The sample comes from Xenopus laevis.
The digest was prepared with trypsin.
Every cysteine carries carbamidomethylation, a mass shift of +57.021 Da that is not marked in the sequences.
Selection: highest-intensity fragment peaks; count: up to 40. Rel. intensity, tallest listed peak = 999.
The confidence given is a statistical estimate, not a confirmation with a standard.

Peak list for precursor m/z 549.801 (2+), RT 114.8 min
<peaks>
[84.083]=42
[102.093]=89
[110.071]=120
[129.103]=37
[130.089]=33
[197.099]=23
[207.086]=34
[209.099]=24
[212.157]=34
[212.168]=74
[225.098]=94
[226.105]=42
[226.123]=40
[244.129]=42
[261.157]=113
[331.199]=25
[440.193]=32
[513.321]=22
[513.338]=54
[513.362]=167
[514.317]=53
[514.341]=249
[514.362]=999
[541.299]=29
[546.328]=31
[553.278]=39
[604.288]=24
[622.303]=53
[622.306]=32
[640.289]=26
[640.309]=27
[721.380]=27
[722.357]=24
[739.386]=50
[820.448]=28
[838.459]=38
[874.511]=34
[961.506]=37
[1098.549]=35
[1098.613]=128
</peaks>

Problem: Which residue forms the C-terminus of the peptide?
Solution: Lysine, i.e. K.

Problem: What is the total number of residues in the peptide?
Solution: 10 residues in total.

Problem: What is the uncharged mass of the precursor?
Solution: 1097.587 Da, found by subtracting 1.00728 from the m/z and multiplying the difference by 2.

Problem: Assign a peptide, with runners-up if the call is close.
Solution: HSTNISVVNK
Confidence: 0.99
Alternatives: none close

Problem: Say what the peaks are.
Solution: imm K-NH3 84.083 | imm H 110.071 | y1-H2O 129.103 | y1-NH3 130.089 | a2 197.099 | b2-H2O 207.086 | b2 225.098 | y2-NH3 244.129 | y2 261.157 | b4 440.193 | prec-NH3 2+ 541.299 | y5 546.328 | b5 553.278 | b6-H2O 622.303 | b6 640.309 | b7-H2O 721.380 | b7-NH3 722.357 | b7 739.386 | b8-H2O 820.448 | b8 838.459 | y8 874.511 | prec 1098.613

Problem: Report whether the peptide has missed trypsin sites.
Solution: The peptide contains none.

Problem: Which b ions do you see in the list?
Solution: b2, b4, b5, b6, b7 and b8.